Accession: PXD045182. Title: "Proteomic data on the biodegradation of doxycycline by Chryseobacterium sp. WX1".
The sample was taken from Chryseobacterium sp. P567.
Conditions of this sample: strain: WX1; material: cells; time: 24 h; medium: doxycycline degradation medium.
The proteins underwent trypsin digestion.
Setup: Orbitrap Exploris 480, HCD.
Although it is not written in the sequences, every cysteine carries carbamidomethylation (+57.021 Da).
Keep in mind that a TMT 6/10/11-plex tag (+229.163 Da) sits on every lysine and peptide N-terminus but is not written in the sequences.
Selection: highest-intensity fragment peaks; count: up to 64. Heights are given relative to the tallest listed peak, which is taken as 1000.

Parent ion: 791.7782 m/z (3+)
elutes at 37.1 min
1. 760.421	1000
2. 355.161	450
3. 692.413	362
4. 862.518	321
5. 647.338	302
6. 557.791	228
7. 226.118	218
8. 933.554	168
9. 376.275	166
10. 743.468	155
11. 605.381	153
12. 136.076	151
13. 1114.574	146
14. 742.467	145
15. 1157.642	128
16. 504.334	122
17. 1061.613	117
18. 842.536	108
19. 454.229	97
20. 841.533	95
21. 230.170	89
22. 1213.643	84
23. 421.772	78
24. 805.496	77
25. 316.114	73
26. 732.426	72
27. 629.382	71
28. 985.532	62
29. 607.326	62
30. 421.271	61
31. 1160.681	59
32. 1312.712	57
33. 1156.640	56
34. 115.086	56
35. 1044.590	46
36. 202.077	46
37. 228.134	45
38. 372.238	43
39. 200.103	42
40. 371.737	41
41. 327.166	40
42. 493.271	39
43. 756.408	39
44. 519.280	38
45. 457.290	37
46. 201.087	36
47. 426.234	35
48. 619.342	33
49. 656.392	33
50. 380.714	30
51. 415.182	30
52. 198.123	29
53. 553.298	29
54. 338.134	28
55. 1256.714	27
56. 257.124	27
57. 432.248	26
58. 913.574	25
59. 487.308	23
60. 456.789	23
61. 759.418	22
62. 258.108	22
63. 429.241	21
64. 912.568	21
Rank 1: AMSQLPQEVVQAGISTQK
ID confidence: confident
PTMs: only the fixed ones | Elemental formula: C97[13C]8H179N25[15N]2O32S | Mass error: -0.5 ppm | Bond coverage: 15 of 17 | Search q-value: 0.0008 | Precursor neutral mass: 2372.313 Da
Identified fragments: 198.123 is internal PQ-CO; 200.103 is internal QA; 226.118 is internal PQ; 228.134 is internal VQ; 230.170 is cleaved tag; 257.124 is internal QAG; 258.108 is internal QE; 355.161 is internal PQE; 376.275 is y1; 426.234 is internal SQLP; 432.248 is b2; 454.229 is internal PQEV; 487.308 is y2-NH3; 504.334 is y2; 519.280 is b3; 553.298 is internal PQEVV; 605.381 is y3; 619.342 is a4; 647.338 is b4; 692.413 is y4; 732.426 is a5; 760.421 is b5; 805.496 is y5; 862.518 is y6; 933.554 is y7; 985.532 is b7; 1044.590 is y8-NH3; 1061.613 is y8; 1114.574 is b8; 1160.681 is y9; 1213.643 is b9; 1312.712 is b10